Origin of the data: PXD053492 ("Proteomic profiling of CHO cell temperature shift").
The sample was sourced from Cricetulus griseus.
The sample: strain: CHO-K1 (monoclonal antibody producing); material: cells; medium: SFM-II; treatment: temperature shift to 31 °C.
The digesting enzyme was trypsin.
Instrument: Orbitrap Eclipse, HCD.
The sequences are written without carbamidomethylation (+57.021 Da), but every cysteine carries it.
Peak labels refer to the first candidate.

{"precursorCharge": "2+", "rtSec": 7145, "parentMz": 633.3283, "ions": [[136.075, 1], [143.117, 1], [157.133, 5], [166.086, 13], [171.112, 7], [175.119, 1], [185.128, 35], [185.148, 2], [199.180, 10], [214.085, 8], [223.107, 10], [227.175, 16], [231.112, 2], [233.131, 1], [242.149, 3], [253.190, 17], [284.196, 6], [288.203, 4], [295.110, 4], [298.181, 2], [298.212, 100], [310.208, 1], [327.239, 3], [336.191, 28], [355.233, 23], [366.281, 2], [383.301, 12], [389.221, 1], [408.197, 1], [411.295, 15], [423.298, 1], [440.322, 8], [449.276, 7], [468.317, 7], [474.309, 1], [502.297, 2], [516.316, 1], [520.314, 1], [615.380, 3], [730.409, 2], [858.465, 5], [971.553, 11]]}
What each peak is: {"y1+ +R": 175.119, "y2+ +L": 288.203, "y4+ +LD": 516.316, "y5+ +V": 615.380, "y6+ +D": 730.409, "y7+ +Q": 858.465, "y8+ +L": 971.553, "b2+ +FM[Oxidation]": 295.110, "b3+ +L": 408.197, "b2-CH4SO+": 231.112}
Rank 1: FM[Oxidation]LQDVLDLR
Reliability: leaning
Competing matches: FM[Oxidation]LQDVIDLR [doubtful]
Measured neutral mass: 1264.642 Da